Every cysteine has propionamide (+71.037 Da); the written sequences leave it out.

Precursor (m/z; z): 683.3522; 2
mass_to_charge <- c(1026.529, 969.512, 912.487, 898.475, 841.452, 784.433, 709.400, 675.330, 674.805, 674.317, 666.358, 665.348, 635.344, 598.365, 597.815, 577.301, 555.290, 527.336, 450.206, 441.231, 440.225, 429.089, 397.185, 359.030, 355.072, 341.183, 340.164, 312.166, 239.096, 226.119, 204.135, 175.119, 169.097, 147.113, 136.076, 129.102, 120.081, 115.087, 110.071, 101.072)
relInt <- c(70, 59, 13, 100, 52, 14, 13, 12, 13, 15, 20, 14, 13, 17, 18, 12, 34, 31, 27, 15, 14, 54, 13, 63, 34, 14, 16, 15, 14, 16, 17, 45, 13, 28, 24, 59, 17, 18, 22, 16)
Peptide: no confident match
Observed mass: 1364.690 Da

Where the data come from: Sample from Homo sapiens. Experimental condition: material: anti-Flag immunoprecipitate from whole-cell lysate; extract: Flag affinity pull-down, SDS-PAGE gel bands. Protein cleavage by trypsin. Measured on Q Exactive HF (HCD).